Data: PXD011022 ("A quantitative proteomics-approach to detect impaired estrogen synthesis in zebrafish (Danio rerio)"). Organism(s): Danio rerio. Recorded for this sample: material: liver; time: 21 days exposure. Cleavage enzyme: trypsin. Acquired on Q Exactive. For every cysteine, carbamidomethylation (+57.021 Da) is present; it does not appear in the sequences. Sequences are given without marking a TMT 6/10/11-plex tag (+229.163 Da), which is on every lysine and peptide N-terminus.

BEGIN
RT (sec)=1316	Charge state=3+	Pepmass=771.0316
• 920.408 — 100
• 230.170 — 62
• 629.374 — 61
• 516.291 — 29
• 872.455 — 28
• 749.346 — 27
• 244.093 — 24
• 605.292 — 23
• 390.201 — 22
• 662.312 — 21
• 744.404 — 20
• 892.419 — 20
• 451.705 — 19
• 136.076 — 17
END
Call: CNTGSGNIENYQDINQVR (confidence 99%)
Formula: C91[13C]4H152N29[15N]O35S | Explained intensity: 96% | Bond coverage: 9 of 17 | Protein: Alpha-amylase (amy2a, Q6P5J0) | Residues: 156-173 | Taxon: Danio rerio | Measured neutral mass: 2310.073 Da
Assigned peaks:
- immonium Y, 136.08
- cleaved tag, 230.17
- int(EN), 244.09
- b1, 390.20
- y4, 516.29
- b3, 605.29
- y5, 629.37
- b4, 662.31
- y6, 744.40
- b5, 749.35
- y7, 872.46
- a7, 892.42
- b7, 920.41